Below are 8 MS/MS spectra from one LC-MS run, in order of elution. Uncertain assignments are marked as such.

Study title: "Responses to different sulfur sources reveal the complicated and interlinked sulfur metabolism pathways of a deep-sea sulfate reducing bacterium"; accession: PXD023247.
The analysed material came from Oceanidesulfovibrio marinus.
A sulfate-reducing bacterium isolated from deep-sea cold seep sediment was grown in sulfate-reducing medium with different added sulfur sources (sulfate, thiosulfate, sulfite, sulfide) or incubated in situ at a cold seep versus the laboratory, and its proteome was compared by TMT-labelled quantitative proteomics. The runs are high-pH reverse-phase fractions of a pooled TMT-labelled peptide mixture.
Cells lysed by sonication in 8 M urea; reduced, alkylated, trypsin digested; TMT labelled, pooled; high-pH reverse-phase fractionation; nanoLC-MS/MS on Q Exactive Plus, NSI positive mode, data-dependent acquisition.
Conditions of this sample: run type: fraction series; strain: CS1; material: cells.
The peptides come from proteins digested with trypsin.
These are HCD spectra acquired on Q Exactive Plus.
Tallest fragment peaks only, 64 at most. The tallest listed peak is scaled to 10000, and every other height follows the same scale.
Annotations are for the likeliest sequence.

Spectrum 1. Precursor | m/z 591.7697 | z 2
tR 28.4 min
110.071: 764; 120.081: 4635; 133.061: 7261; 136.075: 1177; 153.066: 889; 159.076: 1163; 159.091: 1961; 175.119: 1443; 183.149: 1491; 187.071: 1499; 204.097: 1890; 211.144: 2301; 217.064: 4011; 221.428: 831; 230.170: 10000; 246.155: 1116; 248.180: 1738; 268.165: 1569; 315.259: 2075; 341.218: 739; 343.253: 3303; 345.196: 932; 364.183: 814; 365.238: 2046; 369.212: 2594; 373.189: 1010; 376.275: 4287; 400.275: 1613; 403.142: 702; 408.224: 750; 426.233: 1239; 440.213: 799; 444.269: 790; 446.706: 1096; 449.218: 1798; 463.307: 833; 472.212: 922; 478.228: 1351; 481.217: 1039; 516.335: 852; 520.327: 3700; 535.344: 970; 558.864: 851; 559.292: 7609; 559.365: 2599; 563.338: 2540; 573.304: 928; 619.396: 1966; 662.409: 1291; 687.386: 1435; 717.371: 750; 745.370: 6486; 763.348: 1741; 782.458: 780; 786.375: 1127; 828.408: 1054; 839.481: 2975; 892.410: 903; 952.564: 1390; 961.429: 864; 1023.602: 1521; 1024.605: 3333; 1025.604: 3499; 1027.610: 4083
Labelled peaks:
133.06,y1+ +N
204.10,y2+ +A
345.20,b1+ +(tmt)-D
444.27,b2+ +V
559.29,b3+ +D
745.37,b4+ +W
892.41,b5+ +M(ox)
187.07,y2-NH3+
828.41,b5-CH4SO+
961.43,b6-H2O+
717.37,a4+
159.09,immonium W
230.17,tag ion
Ranked matches:
1. (tmt)-DVDWM(ox)SAN [99%]
Mods: a TMT 6/10/11-plex tag on the N-terminus and oxidation on M5
Error: +1.9 ppm
Matched intensity: 32%
Bond coverage: 7 of 7
Precursor neutral mass: 1181.525 Da
Termini: one end was not made by the enzyme
Order not shown by the fragments: none

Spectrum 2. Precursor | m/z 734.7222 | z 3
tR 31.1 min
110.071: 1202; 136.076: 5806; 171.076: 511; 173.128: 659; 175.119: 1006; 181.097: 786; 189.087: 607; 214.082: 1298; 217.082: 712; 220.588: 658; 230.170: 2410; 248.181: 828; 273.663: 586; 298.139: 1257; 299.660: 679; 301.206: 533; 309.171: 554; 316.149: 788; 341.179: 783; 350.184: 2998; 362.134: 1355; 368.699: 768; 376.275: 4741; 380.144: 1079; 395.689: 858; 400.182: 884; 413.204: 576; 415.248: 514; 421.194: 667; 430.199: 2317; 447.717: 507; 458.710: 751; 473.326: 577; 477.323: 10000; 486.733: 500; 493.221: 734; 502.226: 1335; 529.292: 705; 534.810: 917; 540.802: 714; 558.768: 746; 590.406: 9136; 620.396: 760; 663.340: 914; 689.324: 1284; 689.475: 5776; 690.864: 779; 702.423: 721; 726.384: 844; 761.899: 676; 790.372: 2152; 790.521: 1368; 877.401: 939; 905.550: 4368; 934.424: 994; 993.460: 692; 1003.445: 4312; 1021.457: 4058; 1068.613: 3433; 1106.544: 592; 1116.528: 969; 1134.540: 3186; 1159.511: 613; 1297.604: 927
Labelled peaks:
376.28,y1+ +K(tmt)
477.32,y2+ +T
590.41,y3+ +I
689.48,y4+ +V
790.52,y5+ +T
905.55,y6+ +N(deam)
1068.61,y7+ +Y
534.81,y7++
301.21,b1+ +(tmt)-A
415.25,b2+ +N
529.29,b3+ +N
689.32,b4+ +C(cam)
790.37,b5+ +T
877.40,b6+ +S
934.42,b7+ +G
1021.46,b8+ +S
1134.54,b9+ +I
1297.60,b10+ +Y
1003.45,b8-H2O+
1116.53,b9-H2O+
993.46,a8+
1106.54,a9+
171.08,int TS-H2O
189.09,int TS
217.08,int N(deam)T
298.14,int N(deam)TV-H2O
316.15,int N(deam)TV
362.13,int YN(deam)T-H2O
380.14,int YN(deam)T
136.08,immonium Y
230.17,tag ion
Ranked matches:
1. (tmt)-ANNC(cam)TSGSIYN(deam)TVITK(tmt) [90%]
Mods: a TMT 6/10/11-plex tag on the N-terminus, carbamidomethylation on C4, deamidation on N11 and a TMT 6/10/11-plex tag on K16
Error: +2.0 ppm
Matched intensity: 72%
Bond coverage: 15 of 15
Source protein: CTP synthase (pyrG, A0A6P1ZC07)
Precursor neutral mass: 2201.145 Da
Order not shown by the fragments: none

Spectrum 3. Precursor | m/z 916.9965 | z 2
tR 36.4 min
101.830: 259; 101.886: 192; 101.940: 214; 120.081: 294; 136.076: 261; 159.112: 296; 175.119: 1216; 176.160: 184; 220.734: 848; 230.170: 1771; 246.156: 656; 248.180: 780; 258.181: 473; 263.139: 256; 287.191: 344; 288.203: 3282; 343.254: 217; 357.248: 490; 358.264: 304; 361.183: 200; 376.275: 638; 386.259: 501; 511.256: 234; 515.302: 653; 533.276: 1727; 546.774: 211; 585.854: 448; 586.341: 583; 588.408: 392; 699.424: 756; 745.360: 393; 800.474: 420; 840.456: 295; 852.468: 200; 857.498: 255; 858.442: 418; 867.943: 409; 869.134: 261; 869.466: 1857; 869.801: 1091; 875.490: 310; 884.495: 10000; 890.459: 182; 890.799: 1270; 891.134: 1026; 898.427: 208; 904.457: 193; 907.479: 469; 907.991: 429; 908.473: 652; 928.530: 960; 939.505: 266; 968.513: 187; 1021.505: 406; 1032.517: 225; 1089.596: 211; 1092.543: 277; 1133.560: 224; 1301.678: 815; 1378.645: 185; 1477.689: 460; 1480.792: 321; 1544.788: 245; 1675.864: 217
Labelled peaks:
175.12,y1+ +R
288.20,y2+ +L
904.46,y8+
1032.52,y10+ +GA
1133.56,y11+ +T
287.19,b1+ +(tmt)-G
386.26,b2+ +V
515.30,b3+ +E
586.34,b4+ +A
699.42,b5+ +L
800.47,b6+ +T
857.50,b7+ +G
928.53,b8+ +A
1544.79,b14+
840.46,y8-CH4SO+
968.51,y10-CH4SO+
1480.79,b14-CH4SO+
358.26,a2+
884.50,parent-CH4SO++
907.48,parent-H2O++
907.99,parent-NH3++
230.17,tag ion
Ranked matches:
1. (tmt)-GVEALTGAPVM(ox)ASDLR at M+1 [98%]
Mods: a TMT 6/10/11-plex tag on the N-terminus and oxidation on M11
Matched intensity: 54%
Bond coverage: 10 of 15
Source protein: UDP-N-acetylglucosamine 1-carboxyvinyltransferase (murA, A0ABX6NIE7)
Precursor neutral mass: 1831.978 Da (M+1 peak)
Order not shown by the fragments: P9-D14

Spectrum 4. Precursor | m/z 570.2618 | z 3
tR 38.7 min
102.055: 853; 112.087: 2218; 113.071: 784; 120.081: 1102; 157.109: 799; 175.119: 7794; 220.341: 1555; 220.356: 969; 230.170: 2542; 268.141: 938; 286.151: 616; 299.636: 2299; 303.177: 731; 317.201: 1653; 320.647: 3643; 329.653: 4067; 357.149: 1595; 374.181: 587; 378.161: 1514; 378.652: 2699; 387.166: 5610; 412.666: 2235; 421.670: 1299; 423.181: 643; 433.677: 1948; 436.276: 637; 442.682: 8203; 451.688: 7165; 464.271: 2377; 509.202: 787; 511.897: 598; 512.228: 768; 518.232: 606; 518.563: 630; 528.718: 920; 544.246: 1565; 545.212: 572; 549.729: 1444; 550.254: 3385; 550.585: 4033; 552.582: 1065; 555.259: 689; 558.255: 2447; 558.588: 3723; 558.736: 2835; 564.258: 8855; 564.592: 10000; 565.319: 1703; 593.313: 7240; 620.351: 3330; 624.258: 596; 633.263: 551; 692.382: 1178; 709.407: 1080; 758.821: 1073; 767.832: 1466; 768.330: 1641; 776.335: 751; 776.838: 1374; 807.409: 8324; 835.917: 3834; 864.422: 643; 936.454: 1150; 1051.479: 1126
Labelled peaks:
175.12,y1+ +R
303.18,y2+ +Q
620.35,y5+ +GFL
387.17,y6++ +D(ca)
451.69,y7++ +E
509.20,y8++ +D
558.74,y9++ +V
317.20,b1+ +(tmt)-S
464.27,b2+ +F
593.31,b3+ +E
692.38,b4+ +V
807.41,b5+ +D
936.45,b6+ +E
157.11,y1-H2O+
286.15,y2-NH3+
378.16,y6-H2O++
378.65,y6-NH3++
442.68,y7-H2O++
549.73,y9-H2O++
436.28,a2+
565.32,a3+
564.26,parent-H2O+++
102.06,immonium E
112.09,immonium R-NH3
120.08,immonium F
230.17,tag ion
564.59,parent-H2O+++ 13C
Ranked matches:
1. (tmt)-SFEVDEDGFLQR with a calcium ion in place of two protons (+37.947 Da); the site is not settled [90%]
Source protein: Sulfite reductase (tusE, A0A6P1ZFL0)
Precursor neutral mass: 1707.764 Da

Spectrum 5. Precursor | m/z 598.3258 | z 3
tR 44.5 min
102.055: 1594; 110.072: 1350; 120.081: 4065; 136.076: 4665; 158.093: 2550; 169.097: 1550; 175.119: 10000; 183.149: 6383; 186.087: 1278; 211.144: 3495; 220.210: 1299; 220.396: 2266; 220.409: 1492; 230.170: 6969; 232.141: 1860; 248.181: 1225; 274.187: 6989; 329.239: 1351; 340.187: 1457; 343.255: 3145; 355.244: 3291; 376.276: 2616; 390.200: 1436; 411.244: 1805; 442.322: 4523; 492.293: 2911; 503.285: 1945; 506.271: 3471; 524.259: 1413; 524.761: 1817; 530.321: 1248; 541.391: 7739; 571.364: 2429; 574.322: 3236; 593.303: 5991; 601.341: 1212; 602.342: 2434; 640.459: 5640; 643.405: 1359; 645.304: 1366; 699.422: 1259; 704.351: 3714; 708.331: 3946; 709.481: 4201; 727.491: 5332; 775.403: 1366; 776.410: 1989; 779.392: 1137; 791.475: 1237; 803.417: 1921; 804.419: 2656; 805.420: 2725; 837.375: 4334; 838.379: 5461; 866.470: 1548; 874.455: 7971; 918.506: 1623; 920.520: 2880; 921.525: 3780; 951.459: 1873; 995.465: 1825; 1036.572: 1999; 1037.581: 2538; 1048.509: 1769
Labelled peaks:
175.12,y1+ +R
232.14,y2+ +G
601.34,y7+
775.40,y9+ +SS
704.35,b4+
803.42,b5+ +V
158.09,y1-NH3+
230.17,tag ion
602.34,y7+ 13C
776.41,y9+ 13C
804.42,b5+ 13C
805.42,b5+ 13C2
Ranked matches:
1. (tmt)-DMDIVLVSSGAVAAGR at M+3 [55%]
Precursor neutral mass: 1791.956 Da (M+3 peak)

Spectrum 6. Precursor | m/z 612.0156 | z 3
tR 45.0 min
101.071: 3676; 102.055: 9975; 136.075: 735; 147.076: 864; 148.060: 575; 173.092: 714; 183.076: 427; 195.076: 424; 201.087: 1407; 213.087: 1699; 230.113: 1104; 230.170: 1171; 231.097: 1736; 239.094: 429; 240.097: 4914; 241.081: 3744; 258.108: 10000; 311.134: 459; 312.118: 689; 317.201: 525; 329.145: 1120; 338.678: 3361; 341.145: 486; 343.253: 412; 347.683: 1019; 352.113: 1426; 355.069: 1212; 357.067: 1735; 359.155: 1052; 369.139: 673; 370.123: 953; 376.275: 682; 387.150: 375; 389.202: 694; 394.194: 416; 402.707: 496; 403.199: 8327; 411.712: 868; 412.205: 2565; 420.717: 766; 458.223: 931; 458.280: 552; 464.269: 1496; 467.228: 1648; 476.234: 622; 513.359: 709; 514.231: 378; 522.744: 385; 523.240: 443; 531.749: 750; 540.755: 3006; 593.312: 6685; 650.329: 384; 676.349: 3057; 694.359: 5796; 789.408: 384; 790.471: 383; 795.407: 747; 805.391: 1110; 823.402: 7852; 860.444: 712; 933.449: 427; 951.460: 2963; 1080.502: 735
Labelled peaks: none
Ranked matches: unidentified
Precursor neutral mass: 1833.025 Da

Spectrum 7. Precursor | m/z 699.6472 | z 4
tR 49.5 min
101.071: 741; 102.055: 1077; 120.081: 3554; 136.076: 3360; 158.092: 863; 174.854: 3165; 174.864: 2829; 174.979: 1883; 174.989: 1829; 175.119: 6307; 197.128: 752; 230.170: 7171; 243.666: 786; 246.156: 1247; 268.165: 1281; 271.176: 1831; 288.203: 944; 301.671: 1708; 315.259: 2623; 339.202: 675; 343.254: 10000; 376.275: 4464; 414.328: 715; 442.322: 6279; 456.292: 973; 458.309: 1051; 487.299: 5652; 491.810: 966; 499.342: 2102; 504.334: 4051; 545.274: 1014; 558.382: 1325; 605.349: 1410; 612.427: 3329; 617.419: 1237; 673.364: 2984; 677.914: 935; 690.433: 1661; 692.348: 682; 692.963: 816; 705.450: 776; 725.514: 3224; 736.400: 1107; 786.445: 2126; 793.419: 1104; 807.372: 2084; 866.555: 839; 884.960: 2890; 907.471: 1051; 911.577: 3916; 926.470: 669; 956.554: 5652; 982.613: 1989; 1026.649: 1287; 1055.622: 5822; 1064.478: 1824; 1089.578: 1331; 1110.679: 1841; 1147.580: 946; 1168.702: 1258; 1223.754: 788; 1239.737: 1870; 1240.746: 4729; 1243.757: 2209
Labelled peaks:
376.28,y1+ +K(tmt)
504.33,y2+ +Q
617.42,y3+ +L
1026.65,y8+
545.27,b3+ +(tmt)-EGE
692.35,b4+ +F
807.37,b5+ +D
1064.48,b7+ +EQ
884.96,b11++
1089.58,b16++
268.17,int PVA
339.20,int PVAA
558.38,int SLK(tmt)
705.45,int FSLK(tmt)
101.07,immonium Q
102.06,immonium E
120.08,immonium F
230.17,tag ion
Ranked matches:
1. (tmt)-EGEFDEQFSLK(tmt)PVAAALQK(tmt) at M+1 [90%]
Mods: a TMT 6/10/11-plex tag on the N-terminus, a TMT 6/10/11-plex tag on K11 and a TMT 6/10/11-plex tag on K19
Matched intensity: 25%
Bond coverage: 8 of 18
Source protein: Phosphoglycerate kinase (pgk, A0A6P1ZLI5)
Precursor neutral mass: 2794.560 Da (M+1 peak)
Order not shown by the fragments: E1-E3, E6-Q7, F8-K11, P12-A16

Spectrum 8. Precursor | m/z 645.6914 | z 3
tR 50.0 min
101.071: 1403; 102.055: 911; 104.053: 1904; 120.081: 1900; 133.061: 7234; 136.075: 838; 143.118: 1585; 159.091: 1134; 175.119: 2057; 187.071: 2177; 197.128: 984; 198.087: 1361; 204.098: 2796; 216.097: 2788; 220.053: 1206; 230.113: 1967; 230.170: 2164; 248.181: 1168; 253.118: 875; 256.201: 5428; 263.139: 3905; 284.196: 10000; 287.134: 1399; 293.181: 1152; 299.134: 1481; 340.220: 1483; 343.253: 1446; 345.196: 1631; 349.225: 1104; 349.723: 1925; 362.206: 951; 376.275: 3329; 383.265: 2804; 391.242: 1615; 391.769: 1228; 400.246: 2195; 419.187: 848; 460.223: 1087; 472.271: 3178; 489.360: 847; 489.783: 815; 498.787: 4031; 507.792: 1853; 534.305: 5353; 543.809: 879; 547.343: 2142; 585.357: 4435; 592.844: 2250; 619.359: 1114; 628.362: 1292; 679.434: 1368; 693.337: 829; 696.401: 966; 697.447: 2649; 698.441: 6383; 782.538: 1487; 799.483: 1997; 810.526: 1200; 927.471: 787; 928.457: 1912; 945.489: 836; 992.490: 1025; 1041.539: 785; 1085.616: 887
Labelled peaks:
175.12,y1+ +R
534.31,y4+ +M(ox)LV
343.25,b1+ +(tmt)-L
697.45,b5+
810.53,b6+ +L
1085.62,b9+ +MGS
696.40,y6-CH4SO+
679.43,b5-H2O+
102.06,immonium E
104.05,immonium M
230.17,tag ion
Ranked matches:
1. (tmt)-LPGVTLMGSSPEM(ox)LVR at M+3 [55%]
Precursor neutral mass: 1934.052 Da (M+3 peak)